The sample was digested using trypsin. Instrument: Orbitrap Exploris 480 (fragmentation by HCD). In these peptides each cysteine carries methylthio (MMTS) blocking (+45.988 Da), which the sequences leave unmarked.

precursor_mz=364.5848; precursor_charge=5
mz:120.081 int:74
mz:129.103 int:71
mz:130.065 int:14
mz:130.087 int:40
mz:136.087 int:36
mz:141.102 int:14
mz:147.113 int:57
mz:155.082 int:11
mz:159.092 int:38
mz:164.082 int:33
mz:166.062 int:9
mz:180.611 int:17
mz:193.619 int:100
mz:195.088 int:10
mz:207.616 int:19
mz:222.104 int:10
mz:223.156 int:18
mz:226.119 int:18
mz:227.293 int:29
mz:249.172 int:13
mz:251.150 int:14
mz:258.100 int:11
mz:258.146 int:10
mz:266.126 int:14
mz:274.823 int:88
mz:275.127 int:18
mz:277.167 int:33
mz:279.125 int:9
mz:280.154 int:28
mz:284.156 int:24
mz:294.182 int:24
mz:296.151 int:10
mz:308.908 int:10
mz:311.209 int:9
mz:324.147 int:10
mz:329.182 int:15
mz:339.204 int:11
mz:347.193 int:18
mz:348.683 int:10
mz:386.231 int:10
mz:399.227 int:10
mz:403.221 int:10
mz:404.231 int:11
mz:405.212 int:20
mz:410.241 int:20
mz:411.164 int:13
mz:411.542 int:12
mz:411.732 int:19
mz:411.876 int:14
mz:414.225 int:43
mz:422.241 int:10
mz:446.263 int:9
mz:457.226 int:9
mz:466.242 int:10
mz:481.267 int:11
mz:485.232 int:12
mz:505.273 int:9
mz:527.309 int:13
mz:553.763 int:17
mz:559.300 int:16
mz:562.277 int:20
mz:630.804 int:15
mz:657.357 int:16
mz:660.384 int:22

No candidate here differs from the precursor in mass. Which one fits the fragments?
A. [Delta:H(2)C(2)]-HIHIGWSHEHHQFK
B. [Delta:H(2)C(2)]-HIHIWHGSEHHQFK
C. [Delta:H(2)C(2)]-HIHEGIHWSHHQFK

Answer: B
Matched fragment ions of the b and y series: 13 for A, 16 for B and 14 for C.

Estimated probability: 85%
Identified fragments: y1 (147.113), y2 (294.182), y3 (422.241), y4 (559.300), y4^2 (280.154), y5^2 (348.683), y8^2 (485.232), y9^2 (553.763), b1 (164.082), b2 (277.167), b3 (414.225), b3^2 (207.616), b4 (527.309), b6^3 (284.156), b9^2 (562.277), b10^2 (630.804), y1-H2O (129.103), y1-NH3 (130.087), y3-H2O (404.231), y3-NH3 (405.212), a1 (136.087), a2 (249.172), a3 (386.231), int. HG (195.088), int. IH-CO (223.156), int. IH (251.150), int. HQ (266.126), int. HH (275.127), int. WH-CO (296.151), int. WH (324.147), int. HGSE (411.164), F immonium (120.081), W immonium (159.092)